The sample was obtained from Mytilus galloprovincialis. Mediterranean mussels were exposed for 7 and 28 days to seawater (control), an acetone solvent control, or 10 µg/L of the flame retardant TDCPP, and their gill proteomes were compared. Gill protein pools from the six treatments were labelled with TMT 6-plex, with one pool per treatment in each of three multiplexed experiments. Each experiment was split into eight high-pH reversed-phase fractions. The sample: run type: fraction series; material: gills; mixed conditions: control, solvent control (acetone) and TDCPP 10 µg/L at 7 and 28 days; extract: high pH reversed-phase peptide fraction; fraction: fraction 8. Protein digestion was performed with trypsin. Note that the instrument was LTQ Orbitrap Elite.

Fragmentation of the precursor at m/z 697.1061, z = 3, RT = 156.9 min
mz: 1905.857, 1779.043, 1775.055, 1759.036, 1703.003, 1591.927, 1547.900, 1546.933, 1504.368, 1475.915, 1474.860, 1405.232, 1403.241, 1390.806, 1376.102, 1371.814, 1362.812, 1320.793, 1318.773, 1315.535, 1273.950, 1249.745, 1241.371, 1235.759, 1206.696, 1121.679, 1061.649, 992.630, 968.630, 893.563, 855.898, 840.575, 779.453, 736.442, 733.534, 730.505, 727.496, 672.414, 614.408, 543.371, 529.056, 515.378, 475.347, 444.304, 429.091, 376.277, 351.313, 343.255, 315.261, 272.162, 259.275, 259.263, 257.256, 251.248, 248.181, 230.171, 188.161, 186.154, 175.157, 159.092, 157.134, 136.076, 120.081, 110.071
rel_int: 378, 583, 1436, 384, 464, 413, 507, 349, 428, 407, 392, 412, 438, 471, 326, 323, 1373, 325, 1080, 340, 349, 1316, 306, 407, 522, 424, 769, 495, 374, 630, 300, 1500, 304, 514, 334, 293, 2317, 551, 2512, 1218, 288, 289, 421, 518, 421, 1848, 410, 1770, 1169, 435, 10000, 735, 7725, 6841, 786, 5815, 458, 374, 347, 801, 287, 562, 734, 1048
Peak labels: 230.171 whole tag, 272.162 TVA internal, 315.261 a1, 343.255 b1, 376.277 y1, 444.304 b2, 515.378 a3, 543.371 b3, 614.408 b4, 727.496 b5, 733.534 y2, 840.575 b6, 893.563 y3, 968.630 b7, 992.630 y4, 1121.679 y5, 1249.745 y6, 1362.812 y7, 1475.915 y8, 1546.933 y9
Peptide call: [TMT6plex]-LTVALLQEVC[Carbamidomethyl]K[TMT6plex]K[TMT6plex] (near certain, 99%)
Mass error: +0.7 ppm
Intensity explained: 36%
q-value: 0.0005
Taxon: Mytilus galloprovincialis
Measured neutral mass: 2088.296 Da
Stretches of unproven order: none